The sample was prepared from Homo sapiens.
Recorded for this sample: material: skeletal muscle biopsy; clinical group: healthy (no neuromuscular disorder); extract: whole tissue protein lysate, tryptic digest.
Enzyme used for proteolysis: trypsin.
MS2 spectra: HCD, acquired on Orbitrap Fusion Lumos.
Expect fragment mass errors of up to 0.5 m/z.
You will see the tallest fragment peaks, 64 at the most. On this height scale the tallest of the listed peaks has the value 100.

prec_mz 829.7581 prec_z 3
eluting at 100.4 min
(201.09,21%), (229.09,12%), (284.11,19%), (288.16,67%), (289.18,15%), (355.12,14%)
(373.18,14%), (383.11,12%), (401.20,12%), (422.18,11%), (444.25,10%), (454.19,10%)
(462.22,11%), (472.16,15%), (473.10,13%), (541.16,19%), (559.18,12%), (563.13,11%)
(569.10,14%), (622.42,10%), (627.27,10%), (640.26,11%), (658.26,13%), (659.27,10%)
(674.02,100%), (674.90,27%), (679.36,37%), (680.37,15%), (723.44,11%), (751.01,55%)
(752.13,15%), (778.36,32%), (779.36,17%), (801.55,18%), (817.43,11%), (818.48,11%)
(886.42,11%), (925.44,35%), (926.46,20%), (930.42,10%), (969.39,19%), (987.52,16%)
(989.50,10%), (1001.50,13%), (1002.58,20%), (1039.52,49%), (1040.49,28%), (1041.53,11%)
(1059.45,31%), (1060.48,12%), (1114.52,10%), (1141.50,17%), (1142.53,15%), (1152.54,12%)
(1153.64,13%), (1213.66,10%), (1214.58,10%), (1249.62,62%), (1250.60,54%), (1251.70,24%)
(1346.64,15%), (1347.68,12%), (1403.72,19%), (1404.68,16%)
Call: APCTVSVLDTPGPPINFVFEDIR - confident, 99%
Calculated monoisotopic mass: 2486.2515 Da
Precursor error: +0.4 ppm
Intensity explained: 66%
From protein: Titin (TTN, Q8WZ42)
Position in protein: 15719-15741
Neutral mass: 2486.252 Da
Order not shown by the fragments: A1-T4, L8-D9, F19-D21, I22-R23
Matched peaks:
(201.09,21%) [?], (229.09,12%) [?], (284.11,19%) [?], (288.16,67%) [y2+], (289.18,15%) [?], (355.12,14%) [b4-H2O+]
(373.18,14%) [b4+], (383.11,12%) [?], (401.20,12%) [?], (422.18,11%) [?], (444.25,10%) [?], (454.19,10%) [b5-H2O+]
(462.22,11%) [?], (472.16,15%) [b5+], (473.10,13%) [?], (541.16,19%) [b6-H2O+], (559.18,12%) [b6+], (563.13,11%) [?]
(569.10,14%) [?], (622.42,10%) [?], (627.27,10%) [?], (640.26,11%) [b7-H2O+], (658.26,13%) [b7+], (659.27,10%) [?]
(674.02,100%) [y11++], (674.90,27%) [?], (679.36,37%) [y5+], (680.37,15%) [y5+ isotope], (723.44,11%) [?], (751.01,55%) [y13++]
(752.13,15%) [?], (778.36,32%) [y6+], (779.36,17%) [y6+ isotope], (801.55,18%) [y14++], (817.43,11%) [?], (818.48,11%) [?]
(886.42,11%) [b9+], (925.44,35%) [y7+], (926.46,20%) [y7+ isotope], (930.42,10%) [?], (969.39,19%) [b10-H2O+ or b19-H2O++], (987.52,16%) [b10+]
(989.50,10%) [?], (1001.50,13%) [?], (1002.58,20%) [?], (1039.52,49%) [y8+], (1040.49,28%) [y8+ isotope], (1041.53,11%) [?]
(1059.45,31%) [?], (1060.48,12%) [?], (1114.52,10%) [?], (1141.50,17%) [b12+], (1142.53,15%) [b12+ isotope], (1152.54,12%) [y9+]
(1153.64,13%) [?], (1213.66,10%) [?], (1214.58,10%) [?], (1249.62,62%) [y10+], (1250.60,54%) [y10+ isotope], (1251.70,24%) [?]
(1346.64,15%) [y11+], (1347.68,12%) [y11+ isotope], (1403.72,19%) [y12+], (1404.68,16%) [y12+ isotope]